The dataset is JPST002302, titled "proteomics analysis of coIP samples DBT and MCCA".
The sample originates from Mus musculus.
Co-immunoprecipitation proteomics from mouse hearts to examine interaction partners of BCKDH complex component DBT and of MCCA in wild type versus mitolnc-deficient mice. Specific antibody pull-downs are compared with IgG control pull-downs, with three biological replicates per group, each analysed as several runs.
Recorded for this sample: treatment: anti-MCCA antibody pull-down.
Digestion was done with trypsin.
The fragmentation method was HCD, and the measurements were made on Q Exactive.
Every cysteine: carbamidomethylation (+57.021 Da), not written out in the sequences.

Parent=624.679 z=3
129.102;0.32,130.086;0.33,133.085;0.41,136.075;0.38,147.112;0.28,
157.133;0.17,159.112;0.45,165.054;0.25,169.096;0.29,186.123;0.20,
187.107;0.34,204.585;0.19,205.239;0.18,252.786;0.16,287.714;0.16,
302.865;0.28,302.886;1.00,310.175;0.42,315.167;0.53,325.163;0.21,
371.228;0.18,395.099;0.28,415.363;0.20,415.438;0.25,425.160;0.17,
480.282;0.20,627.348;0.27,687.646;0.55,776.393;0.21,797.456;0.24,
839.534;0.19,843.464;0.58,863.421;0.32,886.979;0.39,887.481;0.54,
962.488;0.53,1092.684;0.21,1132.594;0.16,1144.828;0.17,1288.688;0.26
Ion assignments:
* 147.112 = y(1) +K
* 310.175 = y(2) +Y
* 480.282 = y(4) +GL
* 627.348 = y(5) +F
* 797.456 = y(7) +GL
* 1288.688 = y(11)
* 843.464 = y(15)++
* 886.979 = y(16)++ +S
* 187.107 = b(2) +VS
* 371.228 = b(4) +AL
* 962.488 = b(9)
* 1132.594 = b(11) +LG
* 129.102 = y(1)-H2O
* 130.086 = y(1)-NH3
* 169.096 = b(2)-H2O
* 159.112 = a(2)
* 136.075 = immonium Y
* 887.481 = y(16)++ isotope
Proposed peptides:
- VSALNVLQDLGLFGLYK with a sodium ion in place of a proton (+21.982 Da) (unlocalised), 0.90
Protein match: Electrogenic aspartate/glutamate antiporter SLC25A12, mitochondrial (Slc25a12, Q8BH59)
Location: 466-482
Neutral mass: 1871.015 Da